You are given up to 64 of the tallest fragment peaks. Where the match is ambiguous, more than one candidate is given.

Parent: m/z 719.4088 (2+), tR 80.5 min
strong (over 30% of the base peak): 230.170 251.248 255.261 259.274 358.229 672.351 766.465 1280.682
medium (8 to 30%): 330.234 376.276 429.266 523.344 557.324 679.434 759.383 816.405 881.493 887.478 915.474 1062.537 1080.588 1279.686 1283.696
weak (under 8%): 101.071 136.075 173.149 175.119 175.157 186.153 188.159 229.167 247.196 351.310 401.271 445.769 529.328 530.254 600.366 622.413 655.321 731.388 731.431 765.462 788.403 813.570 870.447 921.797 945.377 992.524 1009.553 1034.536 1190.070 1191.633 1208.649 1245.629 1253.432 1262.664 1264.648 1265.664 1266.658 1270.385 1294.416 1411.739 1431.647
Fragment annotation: {"376.276": "y1", "523.344": "y2", "622.413": "y3", "679.434": "y4", "766.465": "y5", "881.493": "y6", "1009.553": "y7", "1080.588": "y8", "358.229": "b1", "429.266": "b2", "557.324": "b3", "672.351": "b4", "759.383": "b5", "816.405": "b6", "915.474": "b7", "1062.537": "b8", "992.524": "y7-NH3", "655.321": "b4-NH3", "330.234": "a1", "401.271": "a2", "529.328": "a3", "731.388": "a5", "887.478": "a7", "101.071": "Imm-Q", "230.170": "cleaved tag"}
Peptide: (tmt)-QAQDSGVFK(tmt)
Match confidence: 99%
Alternative assignments: n/a
PTMs: a TMT 6/10/11-plex tag on the N-terminus and a TMT 6/10/11-plex tag on K9
Molecular formula: C58[13C]8H106N14[15N]2O19
Theoretical neutral mass: 1436.8029 Da
Intensity explained: 47%
Bond coverage: 8 of 8
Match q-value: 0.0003
Order taken from the database: none

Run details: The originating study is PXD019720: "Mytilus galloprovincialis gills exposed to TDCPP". Sample species: Mytilus galloprovincialis. Sample details: run type: fraction series; material: gills; mixed conditions: control, solvent control (acetone) and TDCPP 10 µg/L at 7 and 28 days; extract: high pH reversed-phase peptide fraction; fraction: fraction 4. Peptides were generated by digestion with trypsin. Spectrometer: LTQ Orbitrap Elite.